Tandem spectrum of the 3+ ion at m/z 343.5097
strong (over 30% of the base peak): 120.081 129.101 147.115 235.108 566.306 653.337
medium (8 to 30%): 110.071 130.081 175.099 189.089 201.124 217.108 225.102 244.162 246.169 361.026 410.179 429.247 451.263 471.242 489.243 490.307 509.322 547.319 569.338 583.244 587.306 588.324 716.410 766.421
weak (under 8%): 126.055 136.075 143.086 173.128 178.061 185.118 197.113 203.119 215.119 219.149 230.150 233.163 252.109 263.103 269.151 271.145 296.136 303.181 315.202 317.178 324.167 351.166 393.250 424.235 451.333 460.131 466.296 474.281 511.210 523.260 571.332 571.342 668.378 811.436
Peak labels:
y1 +K 147.115
y2 +P 244.162
y3 +A 315.202
y4 +N 429.247
y5 +H 566.306
y6 +S 653.337
y7 +L 766.421
b2 +DF 263.103
y1-H2O 129.101
a2 235.108
internal-LS-CO 173.128
internal-LS 201.124
internal-HN 252.109
internal-SHNA 410.179
immonium H 110.071
immonium F 120.081
Peptide: DFLSHNAPK
Confidence in the match: 99%
Modified residues: none; Chemical formula: C46H69N13O14; Error: -1.4 ppm; Share of listed intensity explained: 54%; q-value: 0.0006; Residues whose order the peaks leave open: D1-F2

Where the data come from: The protease used was trypsin.